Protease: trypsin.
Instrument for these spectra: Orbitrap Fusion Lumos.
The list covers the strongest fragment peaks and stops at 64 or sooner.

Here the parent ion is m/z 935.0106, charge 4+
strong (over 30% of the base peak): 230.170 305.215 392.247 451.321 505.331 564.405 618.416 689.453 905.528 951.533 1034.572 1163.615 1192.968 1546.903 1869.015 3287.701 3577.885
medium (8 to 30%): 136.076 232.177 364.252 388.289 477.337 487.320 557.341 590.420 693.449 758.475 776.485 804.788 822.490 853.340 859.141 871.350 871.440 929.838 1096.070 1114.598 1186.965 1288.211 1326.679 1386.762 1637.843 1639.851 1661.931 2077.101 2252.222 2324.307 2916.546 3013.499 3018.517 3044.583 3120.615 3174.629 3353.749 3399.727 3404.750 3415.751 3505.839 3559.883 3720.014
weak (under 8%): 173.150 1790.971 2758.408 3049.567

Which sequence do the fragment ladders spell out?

From precursor m/z 935.0106 and charge 4+, the neutral mass comes to 3736.013 Da.

y ladder from the C-terminus, baseline water + proton = 19.018:
y1 451.321: +432.303 = K(+304.21)
y2 564.405: +113.084 = L/I
y3 693.449: +129.044 = E
y4 822.490: +129.041 = E
y5 951.533: +129.043 = E
y6 1114.598: +163.065 = Y
y7 1546.903: +432.305 = K(+304.21)
y8 1661.931: +115.028 = D
y9 1790.971: +129.040 = E
y11 2324.307: +533.336 = a gap, perhaps K(+304.21) + T
Step from the last y ion to MH+: 1412.71 = a stretch that the mass alone does not identify

b series | from N-terminus | start H+ (1.007):
b1 392.247: +391.240 = S with the terminal +304.21
b2 505.331: +113.084 = L/I
b3 618.416: +113.085 = L/I
b4 689.453: +71.037 = A
b5 776.485: +87.032 = S
b6 905.528: +129.043 = E
b7 1034.572: +129.044 = E
b8 1163.615: +129.043 = E
b9 1326.679: +163.064 = Y
b 3044.583: +1717.904 = a stretch that the mass alone does not identify
Spacing between the final b ion and MH+ minus water: 674.43 = a stretch that the mass alone does not identify

The complement of y 2324.307 lies 87.04 from b 1326.679: S

Together the steps give [TMTpro]-SLLASEEEYS[533.336 Da]EDK[TMTpro]YEEELK[TMTpro], with each open stretch written as its mass. I and L are not distinguished.

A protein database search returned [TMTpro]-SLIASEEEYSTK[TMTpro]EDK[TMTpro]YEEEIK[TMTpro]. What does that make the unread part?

Gap 533.336 -> TK[TMTpro] (533.350)
Whole peptide: calculated 3736.009 Da, measured 3736.013.

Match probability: 99%
Annotation:
| m/z | ion |
|---|---|
| 451.321 | y1 |
| 618.416 | b3 |
| 1869.015 | precursor^2 |
| 689.453 | b4 |
| 505.331 | b2 |
| 392.247 | b1 |
| 305.215 | tag ion |
| 1163.615 | b8 |
| 1546.903 | y7 |
| 564.405 | y2 |
| 951.533 | y5 |
| 905.528 | b6 |
| 1034.572 | b7 |
| 822.490 | y4 |
| 776.485 | b5 |
| 693.449 | y3 |
| 1114.598 | y6 |
| 1326.679 | b9 |
| 590.420 | a3 |
| 1096.070 | b14^2 |
| 477.337 | a2 |
| 2324.307 | y11 |
| 136.076 | immonium Y |
| 487.320 | b2-H2O |
| 758.475 | b5-H2O |
| 1661.931 | y8 |
| 364.252 | a1 |
| 3044.583 | b18 |
| 1790.971 | y9 |